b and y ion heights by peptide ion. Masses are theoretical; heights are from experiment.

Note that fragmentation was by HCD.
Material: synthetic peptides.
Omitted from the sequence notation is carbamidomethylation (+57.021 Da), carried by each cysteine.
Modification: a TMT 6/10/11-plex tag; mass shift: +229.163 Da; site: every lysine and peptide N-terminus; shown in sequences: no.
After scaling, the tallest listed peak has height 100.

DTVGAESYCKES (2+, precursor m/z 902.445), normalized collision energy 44
345.197 100 <b1>
446.245 67 <b2>
545.313 29 <b3>
592.350 12 <y3>
602.335 42 <b4>
673.372 22 <b5>
752.381 8 <y4>
802.414 20 <b6>
889.446 13 <b7>
915.444 5 <y5>
1002.476 5 <y6>
1052.510 3 <b8>
1131.519 3 <y7>
1259.578 4 <y9>

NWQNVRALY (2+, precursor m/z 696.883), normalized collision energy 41
182.081 16 <y1>
295.165 8 <y2>
344.213 67 <b1>
514.285 45 <b6^2+>
522.303 14 <y4>
530.292 41 <b2>
549.804 3 <b7^2+>
621.372 12 <y5>
658.351 68 <b3>
735.415 16 <y6>
772.394 100 <b4>
863.473 14 <y7>
871.462 39 <b5>
1027.563 8 <b6>
1049.553 27 <y8>

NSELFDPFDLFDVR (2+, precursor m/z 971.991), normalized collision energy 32
175.119 13 <y1>
274.187 87 <y2>
344.213 11 <b1>
389.214 2 <y3>
431.245 6 <b2>
560.288 19 <b3>
649.367 30 <y5>
673.372 15 <b4>
820.440 13 <b5>
935.467 100 <b6>
1008.515 83 <y8>
1123.542 4 <y9>
1270.610 4 <y10>
1294.615 13 <b9>
1383.694 4 <y11>
1599.769 2 <y13>
1669.795 11 <b12>